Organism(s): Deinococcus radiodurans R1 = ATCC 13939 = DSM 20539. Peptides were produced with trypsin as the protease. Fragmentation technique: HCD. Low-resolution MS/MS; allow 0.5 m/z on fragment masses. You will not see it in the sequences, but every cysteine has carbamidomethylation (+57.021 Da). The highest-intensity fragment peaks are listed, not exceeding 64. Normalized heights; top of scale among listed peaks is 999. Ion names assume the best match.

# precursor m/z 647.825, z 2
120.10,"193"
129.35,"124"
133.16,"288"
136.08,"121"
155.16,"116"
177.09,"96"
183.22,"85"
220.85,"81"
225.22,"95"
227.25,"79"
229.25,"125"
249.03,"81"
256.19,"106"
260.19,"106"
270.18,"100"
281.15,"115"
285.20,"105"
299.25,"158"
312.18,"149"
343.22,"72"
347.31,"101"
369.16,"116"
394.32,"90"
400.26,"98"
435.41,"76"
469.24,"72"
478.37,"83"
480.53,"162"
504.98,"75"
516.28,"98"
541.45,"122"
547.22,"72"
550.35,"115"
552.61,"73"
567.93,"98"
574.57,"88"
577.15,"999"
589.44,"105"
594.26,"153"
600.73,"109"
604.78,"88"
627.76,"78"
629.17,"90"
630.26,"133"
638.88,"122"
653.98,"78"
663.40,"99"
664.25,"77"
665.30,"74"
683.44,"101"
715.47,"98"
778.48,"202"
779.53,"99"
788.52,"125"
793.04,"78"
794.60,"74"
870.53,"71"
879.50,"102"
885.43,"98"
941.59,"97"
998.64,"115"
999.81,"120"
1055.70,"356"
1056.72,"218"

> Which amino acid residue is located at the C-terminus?
Arginine, R.

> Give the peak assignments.
y3 +FLR at 435.41, y4 +D at 550.35, y5 +L at 663.40, y6 +D at 778.48, y7 +Y at 941.59, y8 +G at 998.64, y9 +G at 1055.70, y10^2 +P at 577.15, y2-18 at 270.18, precursor-18^2 at 638.88, imm(F) at 120.10, imm(Y) at 136.08, y6 iso1 at 779.53, y9 iso1 at 1056.72

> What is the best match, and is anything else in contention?
1. AAPGGYDLDFLR - very high, 99%